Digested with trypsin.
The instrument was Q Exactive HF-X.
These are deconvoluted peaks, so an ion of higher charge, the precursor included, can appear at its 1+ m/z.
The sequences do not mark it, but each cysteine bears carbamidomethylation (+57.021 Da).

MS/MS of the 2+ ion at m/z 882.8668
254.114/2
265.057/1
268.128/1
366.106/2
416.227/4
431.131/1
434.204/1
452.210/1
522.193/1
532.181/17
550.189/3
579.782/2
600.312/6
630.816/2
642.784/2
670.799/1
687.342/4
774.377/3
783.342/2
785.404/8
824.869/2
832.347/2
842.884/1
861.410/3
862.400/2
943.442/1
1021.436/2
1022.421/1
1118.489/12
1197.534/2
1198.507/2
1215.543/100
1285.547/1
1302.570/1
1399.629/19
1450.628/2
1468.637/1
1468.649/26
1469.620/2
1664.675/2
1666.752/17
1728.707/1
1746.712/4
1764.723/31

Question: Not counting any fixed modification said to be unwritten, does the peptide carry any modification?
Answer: Yes. What should be reported: phosphorylation on S3.

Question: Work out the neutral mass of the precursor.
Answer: Neutral mass = 2 × (m/z − 1.00728) = 1763.719 Da.

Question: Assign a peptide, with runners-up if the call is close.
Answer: {"TPS[Phospho]PSPPCSSSPSPSGR": 0.98}

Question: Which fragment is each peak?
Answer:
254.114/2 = unknown
265.057/1 = internal-PS[Phospho]
268.128/1 = b3-H3PO4
366.106/2 = b3
416.227/4 = y4
431.131/1 = unknown
434.204/1 = unknown
452.210/1 = b5-H3PO4
522.193/1 = a5
532.181/17 = b5-H2O
550.189/3 = b5
579.782/2 = unknown
600.312/6 = y6
630.816/2 = unknown
642.784/2 = y13-H2O 2+
670.799/1 = unknown
687.342/4 = y7
774.377/3 = y8
783.342/2 = y16-H3PO4 2+
785.404/8 = unknown
824.869/2 = unknown
832.347/2 = y16 2+
842.884/1 = unknown
861.410/3 = y9
862.400/2 = unknown
943.442/1 = unknown
1021.436/2 = y10
1022.421/1 = unknown
1118.489/12 = y11
1197.534/2 = y12-H2O
1198.507/2 = y12-NH3
1215.543/100 = y12
1285.547/1 = y13-NH3
1302.570/1 = y13
1399.629/19 = y14
1450.628/2 = unknown
1468.637/1 = unknown
1468.649/26 = y15-H3PO4
1469.620/2 = unknown
1664.675/2 = unknown
1666.752/17 = unknown
1728.707/1 = unknown
1746.712/4 = unknown
1764.723/31 = precursor

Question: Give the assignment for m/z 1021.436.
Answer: Ion: y10. m/z: 1021.436. Corresponds to the last 10 residues (CSSSPSPSGR), charge 1+.

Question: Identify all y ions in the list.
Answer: y4, y6, y7, y8, y9, y10, y11, y12, y13, y14 and y16.

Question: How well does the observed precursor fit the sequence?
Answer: The error is +0.3 ppm relative to the theoretical m/z of 882.8666.

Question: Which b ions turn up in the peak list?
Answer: b3 and b5.